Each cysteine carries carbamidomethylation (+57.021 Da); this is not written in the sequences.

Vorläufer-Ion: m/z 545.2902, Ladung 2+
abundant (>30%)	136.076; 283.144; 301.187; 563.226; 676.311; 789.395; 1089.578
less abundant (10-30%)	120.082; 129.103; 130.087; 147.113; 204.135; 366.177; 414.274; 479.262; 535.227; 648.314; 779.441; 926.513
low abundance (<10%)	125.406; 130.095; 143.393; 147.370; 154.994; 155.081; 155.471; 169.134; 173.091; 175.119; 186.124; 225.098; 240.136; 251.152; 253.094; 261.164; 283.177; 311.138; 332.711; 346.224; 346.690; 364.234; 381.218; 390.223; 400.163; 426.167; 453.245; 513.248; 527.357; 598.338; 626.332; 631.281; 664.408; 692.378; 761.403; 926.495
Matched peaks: 147.11 = y1 | 204.14 = y2 | 301.19 = y3 | 414.27 = y4 | 527.36 = y5 | 664.41 = y6 | 332.71 = y6(2+) | 779.44 = y7 | 390.22 = y7(2+) | 926.51 = y8 | 311.14 = b2 | 426.17 = b3 | 563.23 = b4 | 676.31 = b5 | 789.40 = b6 | 129.10 = y1-18 | 130.09 = y1-17 | 186.12 = y2-18 | 283.18 = y3-18 | 381.22 = y7-18(2+) | 283.14 = a2 | 535.23 = a4 | 648.31 = a5 | 761.40 = a6 | 1089.58 = precursor | 155.08 = int PG | 225.10 = int DH-28 | 251.15 = int HI | 253.09 = int DH | 364.23 = int HII | 366.18 = int DHI | 400.16 = int FDH | 479.26 = int DHII | 513.25 = int FDHI | 120.08 = immonium F | 136.08 = immonium Y
Candidate sequences:
  YFDHIIPGK (99%)
Calculated monoisotopic mass: 1088.5655 Da | Precursor mass error: +0.3 ppm | Explained intensity: 93% | Bond coverage: 8 of 8 | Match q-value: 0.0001 | Protein match: Uncharacterized protein LOC113496988 (LOC113496988, A0A7E5VVB0) | Species: Trichoplusia ni | Observed mass: 1088.566 Da | Order not shown by the fragments: none

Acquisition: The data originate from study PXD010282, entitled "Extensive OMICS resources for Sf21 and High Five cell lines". The study covers Spodoptera frugiperda and Trichoplusia ni. Conditions of this sample: strain: High Five; material: cells; extract: tryptic peptides, high pH reversed-phase prefractionated; method: MaxQuant Andromeda peak list, HCD FTMS. enzyme=trypsin. Multiply charged fragments may be listed at their singly charged m/z, since the data were charge-deconvoluted.